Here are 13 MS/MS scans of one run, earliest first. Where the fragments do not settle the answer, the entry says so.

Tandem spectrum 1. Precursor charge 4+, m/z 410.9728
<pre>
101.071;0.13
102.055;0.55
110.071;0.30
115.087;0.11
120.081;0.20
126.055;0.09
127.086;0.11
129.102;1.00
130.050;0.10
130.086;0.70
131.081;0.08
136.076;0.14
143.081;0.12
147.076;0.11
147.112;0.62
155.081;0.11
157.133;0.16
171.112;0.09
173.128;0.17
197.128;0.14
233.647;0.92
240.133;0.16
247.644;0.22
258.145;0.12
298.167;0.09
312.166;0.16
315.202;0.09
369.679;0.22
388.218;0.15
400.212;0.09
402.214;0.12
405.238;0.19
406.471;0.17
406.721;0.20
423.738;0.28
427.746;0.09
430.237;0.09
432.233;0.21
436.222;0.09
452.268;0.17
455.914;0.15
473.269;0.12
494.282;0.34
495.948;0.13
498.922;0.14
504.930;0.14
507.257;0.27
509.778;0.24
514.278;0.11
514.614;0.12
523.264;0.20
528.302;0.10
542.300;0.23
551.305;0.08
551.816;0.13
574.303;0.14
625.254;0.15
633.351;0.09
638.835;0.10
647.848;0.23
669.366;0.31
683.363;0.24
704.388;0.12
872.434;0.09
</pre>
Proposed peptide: LRSHEDTVRLSAEK (90%)
Chemical formula: C68H117N23O24
Peak annotations:
102.055 imm E
110.071 imm H
127.086 b2-NH3(2+)
129.102 y1-H2O
130.086 y1-NH3
147.112 y1
247.644 b4(2+)
258.145 y2-H2O
312.166 b5(2+)
369.679 b6(2+)
406.471 precursor-H2O(4+)
406.721 precursor-NH3(4+)
432.233 b11(3+)
452.268 y8(2+)
455.914 b12(3+)
494.282 b4
498.922 b13(3+)
509.778 y9(2+)
574.303 y10(2+)
638.835 b11-H2O(2+)
647.848 b11(2+)
683.363 b12(2+)

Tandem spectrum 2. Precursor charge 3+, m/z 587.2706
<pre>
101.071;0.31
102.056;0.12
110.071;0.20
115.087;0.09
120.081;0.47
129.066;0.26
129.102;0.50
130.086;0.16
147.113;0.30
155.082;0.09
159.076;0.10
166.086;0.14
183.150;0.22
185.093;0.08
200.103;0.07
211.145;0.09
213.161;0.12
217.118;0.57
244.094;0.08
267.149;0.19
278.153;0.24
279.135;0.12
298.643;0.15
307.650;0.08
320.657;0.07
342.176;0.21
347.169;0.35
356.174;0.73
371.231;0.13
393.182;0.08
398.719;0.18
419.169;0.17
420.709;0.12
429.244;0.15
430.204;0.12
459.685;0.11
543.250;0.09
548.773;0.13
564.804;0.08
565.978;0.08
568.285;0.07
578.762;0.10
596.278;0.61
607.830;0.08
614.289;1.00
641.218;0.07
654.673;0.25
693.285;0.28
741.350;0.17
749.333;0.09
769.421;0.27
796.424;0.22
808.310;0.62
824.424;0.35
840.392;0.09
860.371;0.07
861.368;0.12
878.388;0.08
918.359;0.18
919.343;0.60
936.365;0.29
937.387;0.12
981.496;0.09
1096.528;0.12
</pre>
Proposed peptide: ASRDPSPIQDGNEDMK (99%)
Chemical formula: C70H114N22O29S
Peak annotations:
101.071 imm Q
102.056 imm E
129.102 y1-H2O
130.086 y1-NH3
147.113 y1
159.076 b2
183.150 int. PI-CO
185.093 int. PS
211.145 int. PI
244.094 int. QD
278.153 y2
298.643 b6-H2O(2+)
307.650 b6(2+)
347.169 b7-H2O(2+)
356.174 b7(2+)
393.182 y3
430.204 b4
459.685 y8-H2O(2+)
596.278 b6-H2O
614.289 b6
693.285 y6
808.310 y7
824.424 b8
918.359 y8-H2O
919.343 y8-NH3
936.365 y8

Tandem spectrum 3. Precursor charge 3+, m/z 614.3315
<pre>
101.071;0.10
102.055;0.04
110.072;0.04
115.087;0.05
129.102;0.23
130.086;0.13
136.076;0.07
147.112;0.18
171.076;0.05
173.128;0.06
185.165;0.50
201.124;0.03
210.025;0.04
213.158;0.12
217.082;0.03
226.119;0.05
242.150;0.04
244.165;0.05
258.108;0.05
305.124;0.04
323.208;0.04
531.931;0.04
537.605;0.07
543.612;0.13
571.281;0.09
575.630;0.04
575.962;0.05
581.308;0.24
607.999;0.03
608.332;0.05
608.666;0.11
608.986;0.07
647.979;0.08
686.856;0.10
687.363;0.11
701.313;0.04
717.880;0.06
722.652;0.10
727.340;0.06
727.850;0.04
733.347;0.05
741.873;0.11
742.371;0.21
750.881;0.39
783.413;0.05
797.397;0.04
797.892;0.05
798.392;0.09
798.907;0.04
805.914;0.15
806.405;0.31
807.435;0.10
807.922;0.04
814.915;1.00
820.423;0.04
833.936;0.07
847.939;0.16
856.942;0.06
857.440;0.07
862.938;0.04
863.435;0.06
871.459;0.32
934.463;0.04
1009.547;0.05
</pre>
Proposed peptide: VLQQRPNANAVRSMEK (99%)
Chemical formula: C76H133N27O24S
Peak annotations:
101.071 imm Q
102.055 imm E
129.102 y1-H2O
130.086 y1-NH3
147.112 y1
185.165 a2
213.158 b2
242.150 int. LQ
323.208 b3-H2O
543.612 y14(3+)
581.308 y15(3+)
608.332 precursor-H2O(3+)
608.666 precursor-H2O(3+) M+1
686.856 y12(2+)
687.363 y12(2+) M+1
741.873 y13-H2O(2+)
742.371 y13-NH3(2+)
750.881 y13(2+)
783.413 b14(2+)
805.914 y14-H2O(2+)
806.405 y14-NH3(2+)
814.915 y14(2+)
820.423 y7
847.939 b15(2+)
862.938 y15-NH3(2+)
863.435 y15-NH3(2+) M+1
871.459 y15(2+)
934.463 y8

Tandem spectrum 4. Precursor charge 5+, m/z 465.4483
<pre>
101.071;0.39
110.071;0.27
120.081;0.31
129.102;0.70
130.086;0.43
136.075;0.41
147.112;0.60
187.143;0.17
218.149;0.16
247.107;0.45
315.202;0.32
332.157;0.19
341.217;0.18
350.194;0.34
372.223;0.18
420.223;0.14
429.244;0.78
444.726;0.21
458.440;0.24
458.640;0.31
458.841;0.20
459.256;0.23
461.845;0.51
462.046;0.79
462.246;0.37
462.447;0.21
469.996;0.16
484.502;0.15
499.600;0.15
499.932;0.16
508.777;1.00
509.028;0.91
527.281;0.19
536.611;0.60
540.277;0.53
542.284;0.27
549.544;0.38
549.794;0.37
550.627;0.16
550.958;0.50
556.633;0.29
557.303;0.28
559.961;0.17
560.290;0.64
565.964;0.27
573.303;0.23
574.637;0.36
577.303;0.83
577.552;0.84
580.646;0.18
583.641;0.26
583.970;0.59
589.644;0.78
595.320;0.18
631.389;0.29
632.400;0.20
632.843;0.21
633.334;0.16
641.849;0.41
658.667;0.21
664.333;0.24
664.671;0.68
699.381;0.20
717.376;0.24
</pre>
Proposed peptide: QYGFPRRPPPRGSQAAQGGPAK (90%)
Chemical formula: C102H159N35O28
Peak annotations:
101.071 a1
120.081 imm F
129.102 y1-H2O
130.086 y1-NH3
136.075 imm Y
147.112 y1
218.149 y2
315.202 y3
350.194 y8(2+)
372.223 y4
429.244 y5
444.726 b7-NH3(2+)
461.845 precursor-H2O(5+)
462.046 precursor-NH3(5+)
462.246 precursor-NH3(5+) M+1
462.447 precursor-NH3(5+) M+2
499.600 b13(3+)
499.932 b13(3+) M+1
540.277 y6-NH3
542.284 b14(3+)
557.303 y6
565.964 b15(3+)
589.644 b16(3+)
699.381 y8

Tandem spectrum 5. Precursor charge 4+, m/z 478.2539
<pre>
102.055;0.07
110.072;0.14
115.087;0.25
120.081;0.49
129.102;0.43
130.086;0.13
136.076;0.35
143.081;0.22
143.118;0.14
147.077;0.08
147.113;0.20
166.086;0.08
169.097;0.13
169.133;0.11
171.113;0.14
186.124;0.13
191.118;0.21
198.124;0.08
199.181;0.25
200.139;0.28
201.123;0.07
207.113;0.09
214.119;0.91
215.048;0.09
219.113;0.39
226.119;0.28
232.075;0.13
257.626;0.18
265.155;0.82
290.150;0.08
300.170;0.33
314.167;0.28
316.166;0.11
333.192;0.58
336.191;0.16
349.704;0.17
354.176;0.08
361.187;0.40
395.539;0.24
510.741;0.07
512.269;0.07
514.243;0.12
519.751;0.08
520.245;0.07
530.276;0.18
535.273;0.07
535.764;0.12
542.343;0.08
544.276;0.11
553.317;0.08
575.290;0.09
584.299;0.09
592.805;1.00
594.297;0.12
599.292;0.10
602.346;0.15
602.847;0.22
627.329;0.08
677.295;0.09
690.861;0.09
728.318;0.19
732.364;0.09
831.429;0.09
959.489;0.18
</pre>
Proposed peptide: AC[Carbamidomethyl]GKIPVPQQVARDQDK (99%)
Chemical formula: C80H136N26O26S
Peak annotations:
129.102 y1-H2O
130.086 y1-NH3
147.113 y1
232.075 b2
314.167 b6(2+)
354.176 int. PQQ
395.539 y10(3+)
512.269 b5-H2O
530.276 b5
535.273 y9-H2O(2+)
535.764 y9-NH3(2+)
544.276 y9(2+)
592.805 y10(2+)
627.329 b6
690.861 y12(2+)
732.364 y6
831.429 y7
959.489 y8

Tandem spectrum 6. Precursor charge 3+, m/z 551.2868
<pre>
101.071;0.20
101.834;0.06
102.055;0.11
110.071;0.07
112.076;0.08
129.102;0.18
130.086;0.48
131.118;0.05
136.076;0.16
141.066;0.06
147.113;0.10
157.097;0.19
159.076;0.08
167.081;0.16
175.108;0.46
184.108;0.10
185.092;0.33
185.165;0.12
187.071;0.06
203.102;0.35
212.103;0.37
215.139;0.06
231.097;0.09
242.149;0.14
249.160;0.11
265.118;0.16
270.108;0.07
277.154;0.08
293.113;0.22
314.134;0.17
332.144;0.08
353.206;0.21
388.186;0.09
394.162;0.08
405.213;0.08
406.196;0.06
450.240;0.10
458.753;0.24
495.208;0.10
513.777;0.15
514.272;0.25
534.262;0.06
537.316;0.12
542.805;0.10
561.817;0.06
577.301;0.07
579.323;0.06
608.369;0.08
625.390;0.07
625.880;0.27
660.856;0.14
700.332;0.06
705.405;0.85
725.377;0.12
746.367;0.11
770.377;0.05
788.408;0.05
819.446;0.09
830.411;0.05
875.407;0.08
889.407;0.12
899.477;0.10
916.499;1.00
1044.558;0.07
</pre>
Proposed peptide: TTEYLQPNPAYRAK (99%)
Chemical formula: C74H114N20O23
Peak annotations:
101.071 imm Q
102.055 imm E
129.102 y1-H2O
130.086 y1-NH3
136.076 imm Y
147.113 y1
175.108 a2
184.108 int. PN-CO
185.092 b2-H2O
203.102 b2
212.103 int. PN
231.097 int. TE
242.149 int. LQ
249.160 int. YL-CO
265.118 int. EY-CO
277.154 int. YL
293.113 int. EY
314.134 b3-H2O
332.144 b3
353.206 y6(2+)
388.186 int. EYL-H2O
394.162 int. TEY
405.213 int. YLQ
406.196 int. EYL
450.240 y8-NH3(2+)
458.753 y8(2+)
495.208 b4
514.272 y9-NH3(2+)
537.316 y4
579.323 y10(2+)
660.856 y11(2+)
705.405 y6
725.377 y12(2+)
819.446 y7
899.477 y8-NH3
916.499 y8
1044.558 y9

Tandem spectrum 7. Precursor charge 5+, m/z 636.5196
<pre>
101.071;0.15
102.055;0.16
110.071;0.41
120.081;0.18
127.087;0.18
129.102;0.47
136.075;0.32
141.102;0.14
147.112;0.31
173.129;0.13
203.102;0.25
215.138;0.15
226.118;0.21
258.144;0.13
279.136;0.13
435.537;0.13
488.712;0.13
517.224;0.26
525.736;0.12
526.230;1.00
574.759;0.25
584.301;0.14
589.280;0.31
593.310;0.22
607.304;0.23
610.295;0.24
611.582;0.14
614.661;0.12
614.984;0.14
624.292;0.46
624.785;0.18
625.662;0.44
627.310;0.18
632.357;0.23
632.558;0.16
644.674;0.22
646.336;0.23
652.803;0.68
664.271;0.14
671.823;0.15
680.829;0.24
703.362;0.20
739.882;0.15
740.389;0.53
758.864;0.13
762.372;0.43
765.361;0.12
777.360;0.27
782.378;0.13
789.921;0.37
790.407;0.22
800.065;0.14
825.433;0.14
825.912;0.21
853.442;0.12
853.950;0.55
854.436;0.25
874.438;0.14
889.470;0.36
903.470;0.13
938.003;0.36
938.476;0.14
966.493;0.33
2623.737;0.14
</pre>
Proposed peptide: MSHPPNIPKEQTPAGTSNTTSVSVKPSEEK (90%)
Chemical formula: C134H220N38O49S
Peak annotations:
101.071 imm Q
102.055 imm E
110.071 imm H
129.102 y1-H2O
147.112 y1
203.102 y3(2+)
258.144 y2-H2O
589.280 y5
646.336 y12(2+)
671.823 b12-H2O(2+)
680.829 b12(2+)
703.362 y13(2+)
777.360 b7
825.912 y16(2+)
874.438 b8
903.470 y8

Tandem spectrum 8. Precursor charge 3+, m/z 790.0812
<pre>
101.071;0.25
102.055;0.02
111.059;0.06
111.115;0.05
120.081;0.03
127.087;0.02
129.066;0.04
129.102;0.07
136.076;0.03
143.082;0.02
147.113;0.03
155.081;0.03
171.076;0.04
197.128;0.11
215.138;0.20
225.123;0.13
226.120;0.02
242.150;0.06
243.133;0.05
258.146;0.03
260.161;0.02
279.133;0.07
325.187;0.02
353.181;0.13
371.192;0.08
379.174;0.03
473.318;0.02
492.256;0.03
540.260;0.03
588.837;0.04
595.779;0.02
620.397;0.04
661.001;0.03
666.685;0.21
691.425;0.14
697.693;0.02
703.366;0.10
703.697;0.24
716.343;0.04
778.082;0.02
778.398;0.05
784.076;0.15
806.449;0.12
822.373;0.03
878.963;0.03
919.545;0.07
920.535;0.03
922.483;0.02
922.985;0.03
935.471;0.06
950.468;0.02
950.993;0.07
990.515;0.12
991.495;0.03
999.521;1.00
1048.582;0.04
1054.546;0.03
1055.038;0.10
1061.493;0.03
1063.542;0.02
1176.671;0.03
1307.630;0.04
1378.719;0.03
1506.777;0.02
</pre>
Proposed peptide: ELQPGSHIQSDKEIDAFVRAK (99%)
Chemical formula: C103H166N30O34
Peak annotations:
101.071 imm Q
102.055 a1
120.081 imm F
127.087 int. PG-CO
129.102 y1-H2O
147.113 y1
155.081 int. PG
215.138 a2
225.123 b2-H2O
226.120 int. QP
242.150 int. LQ
243.133 b2
258.146 int. KE
353.181 b3-H2O
371.192 b3
379.174 int. PGSH
473.318 y4
492.256 int. PGSHI
588.837 y10(2+)
620.397 y5
666.685 y18(3+)
691.425 y6
716.343 b13-H2O(2+)
784.076 precursor-H2O(3+)
806.449 y7
878.963 y15(2+)
919.545 y8
922.483 y16(2+)
922.985 y16(2+) M+1
950.993 y17(2+)
990.515 b9
999.521 y18(2+)
1048.582 y9
1054.546 y19-H2O(2+)
1055.038 y19-NH3(2+)
1063.542 y19(2+)
1176.671 y10
1378.719 y12
1506.777 y13

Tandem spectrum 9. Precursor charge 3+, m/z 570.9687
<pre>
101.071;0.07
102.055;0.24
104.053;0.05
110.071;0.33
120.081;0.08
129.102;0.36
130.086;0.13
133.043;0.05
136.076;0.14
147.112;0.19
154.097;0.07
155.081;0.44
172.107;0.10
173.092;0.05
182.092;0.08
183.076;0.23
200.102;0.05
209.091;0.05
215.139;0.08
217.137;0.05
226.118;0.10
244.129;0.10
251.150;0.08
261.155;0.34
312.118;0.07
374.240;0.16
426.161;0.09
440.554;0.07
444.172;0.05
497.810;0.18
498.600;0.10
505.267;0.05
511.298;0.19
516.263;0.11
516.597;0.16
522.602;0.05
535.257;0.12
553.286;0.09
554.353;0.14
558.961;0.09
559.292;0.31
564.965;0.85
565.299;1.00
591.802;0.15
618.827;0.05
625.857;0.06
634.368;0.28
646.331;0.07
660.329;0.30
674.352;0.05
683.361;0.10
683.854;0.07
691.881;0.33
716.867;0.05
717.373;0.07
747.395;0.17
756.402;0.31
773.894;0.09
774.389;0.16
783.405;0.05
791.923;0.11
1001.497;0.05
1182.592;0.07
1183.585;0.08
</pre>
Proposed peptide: QAEDC[Carbamidomethyl]ITRLIHLNK (99%)
Chemical formula: C72H123N23O23S
Peak annotations:
101.071 a1
102.055 imm E
110.071 imm H
129.102 y1-H2O
130.086 y1-NH3
133.043 imm C(cam)
147.112 y1
172.107 a2
182.092 b2-H2O
183.076 b2-NH3
200.102 b2
215.139 int. IT
244.129 y2-NH3
251.150 int. IH
261.155 y2
312.118 b3-NH3
374.240 y3
426.161 b4-H2O
444.172 b4
497.810 y8(2+)
511.298 y4
535.257 b9-H2O(2+)
554.353 y9(2+)
564.965 precursor-H2O(3+)
565.299 precursor-NH3(3+)
591.802 b10-H2O(2+)
625.857 y10-NH3(2+)
634.368 y10(2+)
660.329 b11-H2O(2+)
683.361 y11-NH3(2+)
691.881 y11(2+)
716.867 b12-H2O(2+)
717.373 b12-H2O(2+) M+1
747.395 y12-H2O(2+)
756.402 y12(2+)
773.894 b13-H2O(2+)
774.389 b13-NH3(2+)
783.405 y13-NH3(2+)
791.923 y13(2+)
1182.592 b10-H2O
1183.585 b10-NH3

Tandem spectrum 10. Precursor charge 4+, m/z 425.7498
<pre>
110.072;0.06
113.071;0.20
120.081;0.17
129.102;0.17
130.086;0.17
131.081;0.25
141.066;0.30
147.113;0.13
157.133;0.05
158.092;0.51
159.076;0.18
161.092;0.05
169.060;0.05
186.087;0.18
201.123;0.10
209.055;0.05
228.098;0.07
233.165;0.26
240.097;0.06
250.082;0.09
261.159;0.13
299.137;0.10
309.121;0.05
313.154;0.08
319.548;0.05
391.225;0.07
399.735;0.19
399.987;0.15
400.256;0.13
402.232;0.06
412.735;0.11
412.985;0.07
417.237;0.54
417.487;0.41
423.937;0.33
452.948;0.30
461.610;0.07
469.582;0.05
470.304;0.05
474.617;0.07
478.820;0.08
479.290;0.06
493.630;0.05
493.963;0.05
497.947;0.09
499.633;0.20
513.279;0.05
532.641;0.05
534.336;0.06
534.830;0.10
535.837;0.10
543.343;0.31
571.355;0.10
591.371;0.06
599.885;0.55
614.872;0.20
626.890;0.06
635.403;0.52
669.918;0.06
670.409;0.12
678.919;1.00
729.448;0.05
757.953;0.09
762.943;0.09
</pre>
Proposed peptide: NAGTSALEVLRRATIK (99%)
Chemical formula: C72H130N24O23
Peak annotations:
129.102 y1-H2O
130.086 y1-NH3
131.081 int. GT-CO
141.066 int. GT-H2O
147.113 y1
158.092 a2
159.076 int. GT
169.060 b2-NH3
186.087 b2
319.548 y8(3+)
400.256 y10(3+)
423.937 y11(3+)
452.948 y12(3+)
470.304 y8-NH3(2+)
478.820 y8(2+)
534.336 y9-H2O(2+)
534.830 y9-NH3(2+)
543.343 y9(2+)
571.355 y5-NH3
591.371 y10-NH3(2+)
599.885 y10(2+)
626.890 y11-NH3(2+)
635.403 y11(2+)
669.918 y12-H2O(2+)
670.409 y12-NH3(2+)
678.919 y12(2+)
729.448 y13(2+)
757.953 y14(2+)

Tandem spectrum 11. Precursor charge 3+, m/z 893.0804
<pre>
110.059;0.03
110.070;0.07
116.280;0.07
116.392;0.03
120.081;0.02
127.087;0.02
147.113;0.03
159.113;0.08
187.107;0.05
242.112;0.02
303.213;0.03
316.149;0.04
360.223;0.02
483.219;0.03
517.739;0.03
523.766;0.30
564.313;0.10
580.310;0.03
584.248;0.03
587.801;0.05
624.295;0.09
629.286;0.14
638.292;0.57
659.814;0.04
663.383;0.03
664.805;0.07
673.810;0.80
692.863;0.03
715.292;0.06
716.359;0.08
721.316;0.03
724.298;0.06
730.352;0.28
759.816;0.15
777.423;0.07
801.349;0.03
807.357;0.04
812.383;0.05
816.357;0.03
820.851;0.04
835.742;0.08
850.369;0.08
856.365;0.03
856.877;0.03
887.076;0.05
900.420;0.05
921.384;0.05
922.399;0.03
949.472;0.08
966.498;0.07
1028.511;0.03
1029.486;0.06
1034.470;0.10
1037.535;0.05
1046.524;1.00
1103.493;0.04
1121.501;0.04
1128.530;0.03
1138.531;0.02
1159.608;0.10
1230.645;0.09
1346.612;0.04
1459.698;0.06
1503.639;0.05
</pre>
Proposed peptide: [Acetyl]-AEPRQEFEVMEDHAGTYGLGDRK (90%)
Chemical formula: C114H173N33O40S
Peak annotations:
110.070 imm H
120.081 imm F
147.113 y1
303.213 y2
587.801 y11(2+)
812.383 y21(3+)
820.851 b13(2+)
856.365 b14(2+)
887.076 precursor-H2O(3+)
900.420 b7
949.472 y9-NH3
966.498 y9
1037.535 y10
1121.501 b20-H2O(2+)
1128.530 b9
1503.639 b12

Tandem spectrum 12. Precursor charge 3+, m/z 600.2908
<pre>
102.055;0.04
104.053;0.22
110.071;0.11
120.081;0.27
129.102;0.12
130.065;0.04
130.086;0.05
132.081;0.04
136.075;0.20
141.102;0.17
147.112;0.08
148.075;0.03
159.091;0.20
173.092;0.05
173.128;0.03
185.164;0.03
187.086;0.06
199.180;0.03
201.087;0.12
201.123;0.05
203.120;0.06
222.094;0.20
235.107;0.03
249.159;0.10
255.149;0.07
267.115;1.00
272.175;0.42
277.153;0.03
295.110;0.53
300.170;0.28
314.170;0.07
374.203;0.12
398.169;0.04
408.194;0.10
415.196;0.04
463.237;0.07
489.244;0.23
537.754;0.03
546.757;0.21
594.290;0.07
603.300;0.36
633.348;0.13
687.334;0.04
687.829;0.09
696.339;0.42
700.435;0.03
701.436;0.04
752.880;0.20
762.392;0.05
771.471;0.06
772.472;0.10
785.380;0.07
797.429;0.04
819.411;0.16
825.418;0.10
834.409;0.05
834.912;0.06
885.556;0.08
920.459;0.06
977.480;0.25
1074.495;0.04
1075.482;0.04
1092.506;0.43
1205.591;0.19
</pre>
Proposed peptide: VIGLMMTAC[Carbamidomethyl]DLC[Carbamidomethyl]SVTK (80%)
Peak annotations:
104.053 imm M
130.086 y1-NH3
147.112 y1
185.164 a2
594.290 y5
977.480 b9
1074.495 b10-H2O
1092.506 b10
1205.591 b11

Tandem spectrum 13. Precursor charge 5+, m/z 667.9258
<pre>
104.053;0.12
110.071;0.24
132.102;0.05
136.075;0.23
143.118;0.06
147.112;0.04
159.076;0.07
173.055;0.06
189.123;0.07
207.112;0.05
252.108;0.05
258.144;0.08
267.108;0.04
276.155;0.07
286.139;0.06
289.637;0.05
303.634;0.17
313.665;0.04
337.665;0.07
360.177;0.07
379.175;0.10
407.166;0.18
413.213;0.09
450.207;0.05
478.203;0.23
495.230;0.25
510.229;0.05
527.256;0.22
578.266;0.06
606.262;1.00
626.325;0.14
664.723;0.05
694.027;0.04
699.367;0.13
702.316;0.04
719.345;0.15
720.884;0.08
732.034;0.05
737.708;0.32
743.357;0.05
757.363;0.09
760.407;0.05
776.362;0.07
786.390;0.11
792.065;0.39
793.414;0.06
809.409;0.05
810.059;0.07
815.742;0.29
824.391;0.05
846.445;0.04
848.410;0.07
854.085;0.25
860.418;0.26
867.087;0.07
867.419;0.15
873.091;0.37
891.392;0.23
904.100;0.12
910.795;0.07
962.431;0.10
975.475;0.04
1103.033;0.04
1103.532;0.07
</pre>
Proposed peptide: [Gln->pyro-Glu]-QASHAQLGDAYDQEIRELRATLEMVNHEK (99%)
Chemical formula: C141H223N43O49S
Peak annotations:
104.053 imm M
110.071 imm H
136.075 imm Y
147.112 y1
159.076 int. AS
173.055 int. GD
207.112 y3(2+)
252.108 int. NH
258.144 y2-H2O
267.108 int. HE
276.155 y2
286.139 int. LGD
303.634 b6(2+)
313.665 y5(2+)
360.177 b7(2+)
407.166 b4
413.213 y3
450.207 a5
478.203 b5
510.229 y4-NH3
527.256 y4
578.266 a6
606.262 b6
626.325 y5
699.367 y17(3+)
702.316 b7-NH3
719.345 b7
720.884 y12(2+)
737.708 y18(3+)
757.363 y6
776.362 b8
792.065 y19(3+)
815.742 y20(3+)
854.085 y21(3+)
860.418 b23(3+)
873.091 y22(3+)
891.392 b9
904.100 b24(3+)
910.795 y23(3+)
962.431 b10

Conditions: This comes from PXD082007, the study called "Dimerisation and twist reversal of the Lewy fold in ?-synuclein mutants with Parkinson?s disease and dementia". organism=Homo sapiens. Sample conditions: material: brain; extract: sarkosyl-insoluble fraction; method: label-free LC-MS/MS, Q Exactive Plus. Proteins were proteolysed with trypsin. Precursor fragmentation: HCD.